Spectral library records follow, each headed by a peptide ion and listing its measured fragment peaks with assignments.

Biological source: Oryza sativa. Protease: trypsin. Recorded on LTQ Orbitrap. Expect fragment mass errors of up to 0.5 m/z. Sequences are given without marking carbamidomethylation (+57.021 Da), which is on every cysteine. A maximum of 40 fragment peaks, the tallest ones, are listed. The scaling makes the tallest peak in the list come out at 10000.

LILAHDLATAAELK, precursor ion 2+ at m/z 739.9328
260.23 : 1072 [y2+]
474.19 : 1287
534.78 : 3625 [y10++]
570.36 : 3550 [y11++]
581.41 : 1199
597.66 : 1354
609.42 : 2323
615.75 : 1448
617.18 : 1483
618.07 : 1216
623.65 : 1203
624.61 : 1231
626.92 : 8628 [y12++]
633.15 : 1479
642.41 : 1074
663.39 : 1320 [b6+]
683.31 : 2445
701.22 : 1552
703.57 : 3533 [y7+]
706.69 : 1049
721.41 : 3159
722.58 : 3154
727.20 : 1097
730.63 : 3345 [precursor-H2O++]
776.52 : 1946 [b7+]
798.57 : 2123 [y8-H2O+]
799.71 : 1114 [y8-H2O+ M+1]
816.64 : 2361 [y8+]
847.39 : 1531 [b8+]
897.61 : 1148
931.55 : 4548 [y9+]
988.75 : 2686
1068.62 : 10000 [y10+]
1090.56 : 1404 [b11+]
1139.63 : 3633 [y11+]
1203.82 : 2047
1219.68 : 3738 [b12+]
1252.72 : 2856 [y12+]
1332.54 : 1598
1350.58 : 2563
Match confidence: 99%

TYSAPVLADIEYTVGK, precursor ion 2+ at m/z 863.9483
334.18 : 905 [b3-H2O+]
395.13 : 411 [a4+]
404.37 : 494 [y4+]
405.20 : 1163 [b4-H2O+]
563.04 : 424
567.42 : 793 [y5+]
583.29 : 568
601.30 : 420 [b6-H2O+]
604.12 : 424 [y11++]
617.39 : 538
638.29 : 1265
652.86 : 1635 [y12++]
653.58 : 1281
688.43 : 1053 [y13++]
696.35 : 1162 [y6+]
699.34 : 475
714.18 : 1605 [b7-H2O+]
722.88 : 1368 [y14-H2O++]
732.03 : 1589 [y14++]
767.27 : 431
785.30 : 424 [b8-H2O+]
789.34 : 843
809.40 : 940 [y7+]
846.26 : 1683
924.36 : 2172 [y8+]
925.46 : 784 [y8+ M+1]
995.40 : 4302 [y9+]
996.58 : 1757 [y9+ M+1]
1108.48 : 1614 [y10+]
1109.50 : 907 [y10+ M+1]
1142.32 : 450
1304.63 : 10000 [y12+]
1305.60 : 6689 [y12+ M+1]
1306.79 : 449
1375.58 : 469 [y13+]
1376.49 : 541
1462.72 : 2061 [y14+]
1463.54 : 1709 [y14+ M+1]
1487.78 : 423
1505.45 : 563
Match confidence: 99%

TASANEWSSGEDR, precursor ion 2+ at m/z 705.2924
290.32 : 241 [y2+]
476.23 : 270 [y4+]
477.48 : 147
478.42 : 189
556.19 : 297 [b6-H2O+]
557.16 : 148
563.28 : 471 [y5+]
580.97 : 259
610.55 : 403
619.20 : 501 [y11++]
632.22 : 226 [y6-H2O+]
650.33 : 848 [y6+]
652.10 : 620
664.07 : 875
664.93 : 175
670.11 : 10000
670.92 : 277
671.70 : 181
673.38 : 148
678.54 : 353
679.27 : 188
681.38 : 174
682.71 : 211
683.84 : 279
686.26 : 592
687.48 : 1109
693.45 : 190
695.27 : 549
696.22 : 1044 [precursor-H2O++]
741.92 : 196
760.34 : 204 [b7+]
798.83 : 148
808.89 : 248
811.34 : 182
836.38 : 1023 [y7+]
965.36 : 340 [y8+]
1079.56 : 457 [y9+]
1102.68 : 194
1150.42 : 175
1237.05 : 186
Match confidence: 99%

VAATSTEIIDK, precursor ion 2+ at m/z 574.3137
171.03 : 583 [b2+]
197.20 : 202
242.06 : 397 [b3+]
262.28 : 580
324.94 : 313
343.11 : 831 [b4+]
345.33 : 208
375.20 : 579 [y3+]
412.11 : 422 [b5-H2O+]
429.86 : 199
459.27 : 337
471.14 : 895 [y4-NH3+]
480.31 : 657
488.19 : 685 [y4+]
489.20 : 658
513.06 : 276
515.69 : 283 [y10-H2O++]
524.87 : 197
531.17 : 208 [b6+]
544.27 : 193
547.41 : 211
556.26 : 4011
557.17 : 215
565.18 : 10000 [precursor-H2O++]
565.86 : 583
617.29 : 356 [y5+]
642.02 : 300
660.14 : 286 [b7+]
718.37 : 1365 [y6+]
755.39 : 233 [b8-H2O+]
769.47 : 287
773.19 : 697 [b8+]
805.21 : 3120 [y7+]
868.21 : 390
886.35 : 924 [b9+]
906.39 : 2869 [y8+]
959.41 : 447 [y9-H2O+]
977.39 : 8223 [y9+]
1001.39 : 607 [b10+]
1048.30 : 838 [y10+]
Match confidence: 99%

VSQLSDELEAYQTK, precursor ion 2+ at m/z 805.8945
341.28 : 1064
358.09 : 1653 [y3-H2O+]
359.31 : 2283
376.25 : 4841 [y3+]
539.35 : 6392 [y4+]
592.29 : 1237 [y10++ or y5-H2O+]
610.24 : 8965 [y5+]
703.85 : 3191
712.86 : 4509 [y12++]
738.86 : 1669
739.57 : 4233
741.14 : 1444 [b7-H2O+]
755.11 : 1351
756.29 : 1636 [y13++]
759.32 : 1735 [b7+]
761.23 : 1479
787.76 : 6514
788.51 : 2693
797.11 : 4070 [precursor-H2O++]
852.36 : 4436 [y7+]
854.01 : 2888
855.15 : 2822
872.23 : 3840 [b8+]
955.93 : 1309
981.44 : 3555 [y8+]
983.17 : 1627 [b9-H2O+]
1001.24 : 7031 [b9+]
1054.32 : 1504 [b10-H2O+]
1072.26 : 10000 [b10+]
1078.55 : 1098 [y9-H2O+]
1096.39 : 7222 [y9+]
1183.36 : 9487 [y10+]
1216.92 : 1516
1217.57 : 2130 [b11-H2O+]
1218.38 : 1209 [b11-H2O+ M+1]
1234.66 : 2356
1235.43 : 8555 [b11+]
1296.50 : 6377 [y11+]
1362.96 : 2318
1363.64 : 6074 [b12+]
Match confidence: 99%